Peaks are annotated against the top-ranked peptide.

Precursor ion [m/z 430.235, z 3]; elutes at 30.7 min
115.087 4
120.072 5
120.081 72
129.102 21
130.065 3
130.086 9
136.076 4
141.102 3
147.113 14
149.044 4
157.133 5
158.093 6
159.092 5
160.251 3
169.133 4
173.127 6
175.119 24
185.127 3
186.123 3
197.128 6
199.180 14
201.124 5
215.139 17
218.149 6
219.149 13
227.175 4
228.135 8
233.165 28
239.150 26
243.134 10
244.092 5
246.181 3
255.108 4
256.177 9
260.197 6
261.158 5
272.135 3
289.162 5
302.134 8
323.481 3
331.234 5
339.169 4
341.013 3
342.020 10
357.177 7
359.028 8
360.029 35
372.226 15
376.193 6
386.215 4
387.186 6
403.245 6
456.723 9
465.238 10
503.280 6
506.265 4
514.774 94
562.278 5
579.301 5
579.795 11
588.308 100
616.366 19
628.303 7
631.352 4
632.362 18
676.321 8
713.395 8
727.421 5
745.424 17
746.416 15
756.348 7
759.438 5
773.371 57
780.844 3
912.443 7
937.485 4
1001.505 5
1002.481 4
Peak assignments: imm. F 120.081, y1-NH3 158.093, imm. W 159.092, y1 175.119, a2 233.165, internal-VR 256.177, b2 261.158, y2-NH3 272.135, y2 289.162, y3 376.193, y6++ 387.186, internal-FVR 403.245, y7-NH3++ 456.723, y7++ 465.238, y8-NH3++ 506.265, y8++ 514.774, y4 562.278, y9-H2O++ 579.301, y9-NH3++ 579.795, y9++ 588.308, y5 676.321, b6 727.421, y6-NH3 756.348, y6 773.371, y7-NH3 912.443
Likeliest peptide: LFVRPNWSNR, confident
Mods: none | Molecular formula: C59H89N19O14 | Calculated mass: 1287.6836 Da | Matched intensity: 53% | Cleavages seen: 9 of 9 | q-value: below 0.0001 | From protein: Large ribosomal subunit protein mL67 (MHR1, Q06630) | Location: 53-62 | Taxon: Saccharomyces cerevisiae | Observed mass: 1287.683 Da

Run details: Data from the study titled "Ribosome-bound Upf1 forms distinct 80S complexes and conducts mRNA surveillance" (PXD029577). The sample was prepared from Saccharomyces cerevisiae. Experimental condition: method: Orbitrap Fusion Lumos, C-terminal FLAG tag dataset. Proteolysis: trypsin.